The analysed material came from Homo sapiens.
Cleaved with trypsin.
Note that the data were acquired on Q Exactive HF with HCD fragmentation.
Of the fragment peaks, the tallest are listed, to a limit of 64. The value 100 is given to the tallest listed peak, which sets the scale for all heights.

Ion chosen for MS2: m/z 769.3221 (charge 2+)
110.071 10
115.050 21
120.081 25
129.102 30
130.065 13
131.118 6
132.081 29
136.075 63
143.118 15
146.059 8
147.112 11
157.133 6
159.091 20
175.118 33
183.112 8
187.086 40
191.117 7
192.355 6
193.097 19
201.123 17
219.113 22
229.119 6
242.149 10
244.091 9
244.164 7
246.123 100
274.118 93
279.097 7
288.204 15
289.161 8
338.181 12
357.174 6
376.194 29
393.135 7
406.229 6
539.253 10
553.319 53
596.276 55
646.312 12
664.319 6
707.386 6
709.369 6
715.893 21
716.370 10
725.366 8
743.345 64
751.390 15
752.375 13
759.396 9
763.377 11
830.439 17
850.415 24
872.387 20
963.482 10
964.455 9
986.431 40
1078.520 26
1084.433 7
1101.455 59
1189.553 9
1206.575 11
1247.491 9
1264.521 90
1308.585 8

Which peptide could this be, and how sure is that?
SWYDNEFGYSNR
Match confidence: almost certain
Lower-ranked matches: none

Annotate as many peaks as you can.
246.123: a2+, 274.118: b2+, 1264.521: y10+, 743.345: y6+, 136.075: Imm-Y, 1101.455: y9+, 596.276: y5+, 986.431: y8+, 175.118: y1+, 376.194: y3+, 120.081: Imm-F, 872.387: y7+, 159.091: Imm-W, 539.253: y4+, 244.091: int. NE, 1247.491: y10-NH3+, 289.161: y2+, 279.097: int. YD, 1084.433: y9-NH3+

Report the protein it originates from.
Glyceraldehyde-3-phosphate dehydrogenase (GAPDH, P04406), residues 312 to 323.

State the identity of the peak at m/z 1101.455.
Identity of m/z 1101.455: y9+ - the last 9 residues (DNEFGYSNR), charge 1+.

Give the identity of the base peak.
You are looking at a2+ at m/z 246.123, which corresponds to the first 2 residues (SW), charge 1+, minus CO.